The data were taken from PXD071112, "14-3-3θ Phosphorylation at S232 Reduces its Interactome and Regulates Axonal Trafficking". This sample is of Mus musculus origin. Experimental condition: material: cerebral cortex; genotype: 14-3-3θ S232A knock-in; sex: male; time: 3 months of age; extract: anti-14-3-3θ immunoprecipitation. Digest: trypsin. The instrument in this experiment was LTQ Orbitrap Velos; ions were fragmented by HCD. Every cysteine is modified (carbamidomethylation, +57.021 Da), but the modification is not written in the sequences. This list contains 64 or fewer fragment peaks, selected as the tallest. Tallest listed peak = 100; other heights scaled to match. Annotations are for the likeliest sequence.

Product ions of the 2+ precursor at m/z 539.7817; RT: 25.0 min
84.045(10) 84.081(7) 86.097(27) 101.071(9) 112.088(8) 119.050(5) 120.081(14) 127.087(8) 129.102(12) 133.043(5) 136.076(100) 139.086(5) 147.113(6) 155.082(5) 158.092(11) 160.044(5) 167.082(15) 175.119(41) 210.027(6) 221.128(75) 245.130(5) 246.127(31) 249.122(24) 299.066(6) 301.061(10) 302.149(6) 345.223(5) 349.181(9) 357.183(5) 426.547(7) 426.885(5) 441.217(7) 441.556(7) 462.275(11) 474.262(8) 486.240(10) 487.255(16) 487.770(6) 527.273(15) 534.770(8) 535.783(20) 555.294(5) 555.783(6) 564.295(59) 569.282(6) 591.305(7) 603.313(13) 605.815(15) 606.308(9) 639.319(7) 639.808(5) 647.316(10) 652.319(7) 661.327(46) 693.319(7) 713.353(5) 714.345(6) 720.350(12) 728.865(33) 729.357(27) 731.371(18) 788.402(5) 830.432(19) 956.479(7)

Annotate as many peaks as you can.
175.119	y(1)
345.223	y(3)
474.262	y(4)
603.313	y(5)
731.371	y(6)
830.432	y(7)
249.122	b(2)
158.092	y(1)-NH3
713.353	y(6)-H2O
714.345	y(6)-NH3
357.183	y(6)-H2O++
221.128	a(2)
84.045	imm. E-H2O
101.071	imm. Q
112.088	imm. R-NH3
120.081	imm. F

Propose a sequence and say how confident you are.
TFVQEEAVR (confidence 0.99)

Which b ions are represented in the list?
b2.